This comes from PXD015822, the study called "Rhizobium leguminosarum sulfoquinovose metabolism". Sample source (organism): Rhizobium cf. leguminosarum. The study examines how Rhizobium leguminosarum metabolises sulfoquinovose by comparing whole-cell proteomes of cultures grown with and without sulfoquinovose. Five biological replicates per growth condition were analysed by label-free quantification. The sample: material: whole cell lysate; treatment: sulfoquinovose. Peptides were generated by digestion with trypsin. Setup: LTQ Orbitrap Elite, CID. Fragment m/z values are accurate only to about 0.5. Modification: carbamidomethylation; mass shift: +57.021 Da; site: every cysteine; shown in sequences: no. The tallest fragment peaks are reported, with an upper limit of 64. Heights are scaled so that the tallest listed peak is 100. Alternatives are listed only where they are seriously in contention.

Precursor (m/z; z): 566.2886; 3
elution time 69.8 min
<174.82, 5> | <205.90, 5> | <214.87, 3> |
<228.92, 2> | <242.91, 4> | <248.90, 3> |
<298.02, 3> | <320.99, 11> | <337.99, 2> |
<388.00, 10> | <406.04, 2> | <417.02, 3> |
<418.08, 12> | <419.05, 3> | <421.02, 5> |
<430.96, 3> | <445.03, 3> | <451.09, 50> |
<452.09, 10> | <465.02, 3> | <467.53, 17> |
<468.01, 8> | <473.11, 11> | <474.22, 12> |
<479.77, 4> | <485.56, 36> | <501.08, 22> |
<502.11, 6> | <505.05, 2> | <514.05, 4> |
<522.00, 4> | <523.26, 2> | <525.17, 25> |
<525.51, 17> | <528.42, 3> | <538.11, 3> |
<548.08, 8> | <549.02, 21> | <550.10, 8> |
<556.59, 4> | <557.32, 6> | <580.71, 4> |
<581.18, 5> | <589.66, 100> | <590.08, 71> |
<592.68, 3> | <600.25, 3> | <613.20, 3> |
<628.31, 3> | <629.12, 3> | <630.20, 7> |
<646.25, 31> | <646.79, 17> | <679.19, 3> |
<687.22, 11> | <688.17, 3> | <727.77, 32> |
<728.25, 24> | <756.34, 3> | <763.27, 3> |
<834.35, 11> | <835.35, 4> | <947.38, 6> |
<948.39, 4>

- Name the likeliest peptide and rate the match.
  EIYIEDVREEFVR
Estimated confidence: secure

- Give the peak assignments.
  418.08 = y_6++ | 467.53 = y_7++ | 485.56 = y_11+++ | 525.17 = y_8++ | 589.66 = y_9++ | 646.25 = y_10++ | 679.19 = y_5 | 727.77 = y_11++ | 763.27 = b_6

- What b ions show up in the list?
  b6.

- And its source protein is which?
  Argininosuccinate synthase (argG, A0A154INP0, Rhizobium leguminosarum), residues 62 to 74 (shared; other genes: 1).